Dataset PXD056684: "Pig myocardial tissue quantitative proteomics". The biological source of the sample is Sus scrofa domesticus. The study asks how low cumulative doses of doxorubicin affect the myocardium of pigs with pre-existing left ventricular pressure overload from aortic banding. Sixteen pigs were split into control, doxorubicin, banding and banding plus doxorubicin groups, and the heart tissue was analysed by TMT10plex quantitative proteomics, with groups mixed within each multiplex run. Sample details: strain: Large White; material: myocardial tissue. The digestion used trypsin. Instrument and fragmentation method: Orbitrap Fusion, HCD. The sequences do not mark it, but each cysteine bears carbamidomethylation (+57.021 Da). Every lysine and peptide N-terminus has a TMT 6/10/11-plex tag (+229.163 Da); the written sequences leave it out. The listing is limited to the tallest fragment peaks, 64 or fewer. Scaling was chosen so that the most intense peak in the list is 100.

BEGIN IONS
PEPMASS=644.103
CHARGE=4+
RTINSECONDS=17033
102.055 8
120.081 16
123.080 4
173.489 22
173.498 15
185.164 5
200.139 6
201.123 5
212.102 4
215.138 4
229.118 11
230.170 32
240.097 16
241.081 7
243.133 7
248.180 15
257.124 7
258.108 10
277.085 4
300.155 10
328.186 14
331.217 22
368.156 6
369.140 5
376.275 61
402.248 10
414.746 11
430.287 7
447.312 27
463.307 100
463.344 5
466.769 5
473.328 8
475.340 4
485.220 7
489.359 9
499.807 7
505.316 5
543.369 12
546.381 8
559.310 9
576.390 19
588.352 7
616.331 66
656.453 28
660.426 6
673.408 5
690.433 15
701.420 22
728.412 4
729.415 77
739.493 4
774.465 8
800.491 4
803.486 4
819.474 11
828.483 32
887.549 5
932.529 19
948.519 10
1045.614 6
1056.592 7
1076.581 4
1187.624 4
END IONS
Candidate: TPMGIVLDALEQQEENISK (prob. 0.99)
Chemical formula: C106[13C]8H191N25[15N]2O37S; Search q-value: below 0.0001; Precursor neutral mass: 2572.383 Da; Residues whose order the peaks leave open: P2-M3, L7-D8, A9-Q12
Assigned peaks:
imm E 102.06
internal IS 201.12
internal LE-CO 215.14
internal LD 229.12
whole tag 230.17
internal EQ-H2O 240.10
internal LE 243.13
internal QQ 257.12
internal EQ 258.11
internal LDA 300.16
internal VLD 328.19
b1 331.22
y1 376.28
y2 463.31
b3 559.31
y3 576.39
b4 616.33
y4-NH3 673.41
y4 690.43
a5 701.42
b5 729.42
a6 800.49
y5 819.47
b6 828.48
y6 948.52
b8 1056.59
y7 1076.58